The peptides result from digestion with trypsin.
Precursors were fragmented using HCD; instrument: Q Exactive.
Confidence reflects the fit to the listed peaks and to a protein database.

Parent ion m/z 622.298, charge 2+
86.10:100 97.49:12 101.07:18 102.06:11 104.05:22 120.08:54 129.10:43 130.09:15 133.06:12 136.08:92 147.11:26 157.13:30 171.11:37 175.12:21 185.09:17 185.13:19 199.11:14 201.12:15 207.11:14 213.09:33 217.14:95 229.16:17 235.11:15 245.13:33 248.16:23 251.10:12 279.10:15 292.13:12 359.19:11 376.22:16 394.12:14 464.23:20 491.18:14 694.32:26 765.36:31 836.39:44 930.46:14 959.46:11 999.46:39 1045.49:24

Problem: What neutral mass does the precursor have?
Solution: The neutral mass is 1242.581 Da, from (m/z − 1.00728) × 2.

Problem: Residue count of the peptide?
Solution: 10 residues.

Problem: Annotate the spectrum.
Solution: immonium L/I 86.10, immonium Y 136.08, y(1)-H2O 129.10, a(2) 171.11, y(1) 147.11, y(8) 1045.49, y(2) 248.16, immonium Q 101.07, y(3) 376.22, y(1)-NH3 130.09, b(2) 199.11, internal DYD 394.12, y(7) 930.46, internal PDYD 491.18, y(3)-NH3 359.19

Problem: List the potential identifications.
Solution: TPDYDYLQTK, probability 99%

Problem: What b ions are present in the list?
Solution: b2.

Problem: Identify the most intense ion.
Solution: m/z 86.10 is identified as immonium L/I, representing the immonium ion of leucine or isoleucine.

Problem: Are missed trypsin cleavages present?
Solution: None.